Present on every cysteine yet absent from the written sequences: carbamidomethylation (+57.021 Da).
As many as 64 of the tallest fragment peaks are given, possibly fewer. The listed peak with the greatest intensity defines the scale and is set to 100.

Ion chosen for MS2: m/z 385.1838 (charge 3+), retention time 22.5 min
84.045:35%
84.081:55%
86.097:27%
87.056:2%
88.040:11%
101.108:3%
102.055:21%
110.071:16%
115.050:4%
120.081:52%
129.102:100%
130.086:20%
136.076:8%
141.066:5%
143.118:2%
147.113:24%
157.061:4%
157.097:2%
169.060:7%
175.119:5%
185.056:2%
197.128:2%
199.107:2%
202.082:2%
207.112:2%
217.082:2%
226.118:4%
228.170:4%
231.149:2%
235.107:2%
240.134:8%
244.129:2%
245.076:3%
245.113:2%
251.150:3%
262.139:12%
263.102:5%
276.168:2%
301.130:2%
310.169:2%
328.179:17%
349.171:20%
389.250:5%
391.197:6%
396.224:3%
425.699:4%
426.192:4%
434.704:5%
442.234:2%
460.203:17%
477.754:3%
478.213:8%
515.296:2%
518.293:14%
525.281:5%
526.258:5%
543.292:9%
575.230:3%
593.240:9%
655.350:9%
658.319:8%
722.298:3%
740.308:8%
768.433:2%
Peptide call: EGVKFDESDK (almost certain, 99%)
Modifications: none
Elemental formula: C49H76N12O20
Calculated monoisotopic mass: 1152.5299 Da
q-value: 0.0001
Annotation:
84.045:35% [imm E-18]
84.081:55% [imm K-17]
86.097:27% [unassigned]
87.056:2% [unassigned]
88.040:11% [imm D]
101.108:3% [imm K]
102.055:21% [a(1)]
110.071:16% [unassigned]
115.050:4% [unassigned]
120.081:52% [imm F]
129.102:100% [y(1)-18]
130.086:20% [y(1)-17]
136.076:8% [unassigned]
141.066:5% [unassigned]
143.118:2% [unassigned]
147.113:24% [y(1)]
157.061:4% [unassigned]
157.097:2% [unassigned]
169.060:7% [b(2)-18]
175.119:5% [unassigned]
185.056:2% [unassigned]
197.128:2% [unassigned]
199.107:2% [b(4)-17^2]
202.082:2% [unassigned]
207.112:2% [unassigned]
217.082:2% [unassigned]
226.118:4% [unassigned]
228.170:4% [unassigned]
231.149:2% [unassigned]
235.107:2% [unassigned]
240.134:8% [unassigned]
244.129:2% [y(2)-18]
245.076:3% [unassigned]
245.113:2% [y(2)-17]
251.150:3% [unassigned]
262.139:12% [y(2)]
263.102:5% [unassigned]
276.168:2% [unassigned]
301.130:2% [unassigned]
310.169:2% [unassigned]
328.179:17% [unassigned]
349.171:20% [y(3)]
389.250:5% [unassigned]
391.197:6% [int(KFD)]
396.224:3% [b(4)-18]
425.699:4% [y(7)-18^2]
426.192:4% [y(7)-17^2]
434.704:5% [y(7)^2]
442.234:2% [unassigned]
460.203:17% [y(4)-18]
477.754:3% [unassigned]
478.213:8% [y(4)]
515.296:2% [unassigned]
518.293:14% [unassigned]
525.281:5% [unassigned]
526.258:5% [unassigned]
543.292:9% [b(5)-18]
575.230:3% [y(5)-18]
593.240:9% [y(5)]
655.350:9% [unassigned]
658.319:8% [b(6)-18]
722.298:3% [y(6)-18]
740.308:8% [y(6)]
768.433:2% [unassigned]

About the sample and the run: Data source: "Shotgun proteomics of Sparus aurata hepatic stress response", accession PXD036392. Species of origin: Sparus aurata. Experimental condition: material: liver; trial: overcrowding; time: 54 days. Proteins were proteolysed with trypsin. Measured on Q Exactive.